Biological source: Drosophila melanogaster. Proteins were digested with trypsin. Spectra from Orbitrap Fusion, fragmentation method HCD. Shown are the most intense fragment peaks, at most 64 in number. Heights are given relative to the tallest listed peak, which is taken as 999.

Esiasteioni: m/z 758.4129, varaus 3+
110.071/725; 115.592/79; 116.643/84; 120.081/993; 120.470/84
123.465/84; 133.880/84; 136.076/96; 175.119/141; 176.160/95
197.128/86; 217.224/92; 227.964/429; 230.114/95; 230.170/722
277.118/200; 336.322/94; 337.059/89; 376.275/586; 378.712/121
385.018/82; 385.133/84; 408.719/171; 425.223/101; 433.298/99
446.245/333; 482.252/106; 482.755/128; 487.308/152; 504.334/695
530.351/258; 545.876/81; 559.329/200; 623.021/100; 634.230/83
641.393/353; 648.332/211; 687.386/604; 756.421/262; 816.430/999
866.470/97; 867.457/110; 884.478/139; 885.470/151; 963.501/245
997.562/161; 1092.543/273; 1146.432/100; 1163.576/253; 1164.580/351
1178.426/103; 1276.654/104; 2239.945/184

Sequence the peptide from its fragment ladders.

The precursor at m/z 758.4129 with charge 3+ has a neutral mass of 2272.217 Da.

Here is the y series, read from the C-terminus and starting from water plus a proton (19.018):
y1 376.275: +357.257 = K(+229.16)
y2 504.334: +128.059 = Q
y3 641.393: +137.059 = H
y4 756.421: +115.028 = D
y5 884.478: +128.057 = Q
y6 997.562: +113.084 = L/I
Last y -> MH+ (whole peptide): 1275.66 = a stretch of undetermined residues

b series, N-terminal residue first, counted from a proton (1.007):
b2 446.245: +445.238 = possibly D + T, or E + S, after taking off the terminal +229.16 (order not shown)
b3 559.329: +113.084 = L/I
b4 687.386: +128.057 = Q
b5 816.430: +129.044 = E
b6 963.501: +147.071 = F
b7 1092.543: +129.042 = E
b8 1163.576: +71.033 = A
b9 1276.654: +113.078 = L/I

These steps get as far as [445.238 Da]LQEFEALLQDHQK[TMT6plex], leaving the gaps open. Mass does not tell L from I, so L stands for either.

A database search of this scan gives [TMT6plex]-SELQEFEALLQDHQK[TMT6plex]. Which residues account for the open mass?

Gap 445.238 -> [TMT6plex]-SE (445.238)
Its calculated mass is 2272.211 Da, and the precursor gives 2272.217.

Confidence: secure, 99%
Assignments:
110.071  H immonium
120.081  F immonium
230.170  intact tag
277.118  EF internal
376.275  y1
378.712  y4^2
446.245  b2
487.308  y2-NH3
504.334  y2
559.329  b3
641.393  y3
687.386  b4
756.421  y4
816.430  b5
866.470  y5-H2O
867.457  y5-NH3
884.478  y5
963.501  b6
997.562  y6
1092.543  b7
1163.576  b8
1164.580  b8 M+1
1276.654  b9